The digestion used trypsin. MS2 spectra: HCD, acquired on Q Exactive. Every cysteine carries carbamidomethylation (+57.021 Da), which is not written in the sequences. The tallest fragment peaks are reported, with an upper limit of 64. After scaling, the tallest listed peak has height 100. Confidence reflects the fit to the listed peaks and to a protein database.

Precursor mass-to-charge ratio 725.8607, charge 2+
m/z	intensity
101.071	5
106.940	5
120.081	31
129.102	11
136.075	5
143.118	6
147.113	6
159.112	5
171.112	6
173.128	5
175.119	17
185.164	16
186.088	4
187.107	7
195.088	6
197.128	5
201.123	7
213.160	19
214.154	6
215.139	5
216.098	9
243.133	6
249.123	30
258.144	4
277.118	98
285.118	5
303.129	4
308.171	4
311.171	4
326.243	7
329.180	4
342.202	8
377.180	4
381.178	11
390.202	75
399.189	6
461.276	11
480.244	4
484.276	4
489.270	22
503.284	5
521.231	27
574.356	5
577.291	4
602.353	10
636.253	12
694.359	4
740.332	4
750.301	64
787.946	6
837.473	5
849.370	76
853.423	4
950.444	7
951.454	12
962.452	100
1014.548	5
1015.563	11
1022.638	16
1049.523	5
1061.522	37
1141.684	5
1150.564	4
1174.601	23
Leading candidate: FELVLVNDGSSDR (confidence 0.99)
PTMs: none
Formula: C62H99N17O23
Theoretical neutral mass: 1449.7100 Da
Precursor error: -2.2 ppm
Measured neutral mass: 1449.707 Da
Ions assigned: 120.081 (imm F); 175.119 (y1); 185.164 (int LV-CO); 213.160 (int LV); 215.139 (int EL-CO); 243.133 (int EL); 249.123 (a2); 277.118 (b2); 326.243 (int LVL); 342.202 (int ELV); 377.180 (y3); 390.202 (b3); 461.276 (a4); 489.270 (b4); 521.231 (y5); 574.356 (a5); 602.353 (b5); 636.253 (y6); 750.301 (y7); 849.370 (y8); 962.452 (y9); 1061.522 (y10); 1174.601 (y11)